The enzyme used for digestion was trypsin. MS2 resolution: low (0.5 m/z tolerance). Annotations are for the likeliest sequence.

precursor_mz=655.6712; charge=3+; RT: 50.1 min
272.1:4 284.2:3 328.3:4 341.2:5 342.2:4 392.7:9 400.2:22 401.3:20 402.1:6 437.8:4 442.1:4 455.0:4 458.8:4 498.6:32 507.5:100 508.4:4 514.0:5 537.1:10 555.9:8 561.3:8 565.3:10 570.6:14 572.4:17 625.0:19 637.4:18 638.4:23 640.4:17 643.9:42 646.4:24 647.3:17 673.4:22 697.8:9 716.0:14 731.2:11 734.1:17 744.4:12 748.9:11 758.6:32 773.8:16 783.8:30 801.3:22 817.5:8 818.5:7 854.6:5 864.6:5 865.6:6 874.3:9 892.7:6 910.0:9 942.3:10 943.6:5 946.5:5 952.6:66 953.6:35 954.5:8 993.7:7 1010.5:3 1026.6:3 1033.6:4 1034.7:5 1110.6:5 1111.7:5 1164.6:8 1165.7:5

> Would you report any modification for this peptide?
No, nothing to report.

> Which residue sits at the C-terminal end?
Arginine, symbol R.

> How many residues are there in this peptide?
The peptide is 16 residues long.

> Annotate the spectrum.
272.1: y2; 400.2: y3; 572.4: y5; 673.4: y6; 801.3: y7; 458.8: y8^2; 507.5: y9^2; 817.5: y13^2; 874.3: y14^2; 952.6: b7; 1164.6: b9; 697.8: b11^2; 783.8: b13^2; 555.9: y10-H2O^2; 565.3: y10^2 or b14^3; 953.6: b7 M+1; 1165.7: b9 M+1

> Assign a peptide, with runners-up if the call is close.
FAIYRWDPDKTGDKPR
Estimated confidence: 99%
Not ruled out: none close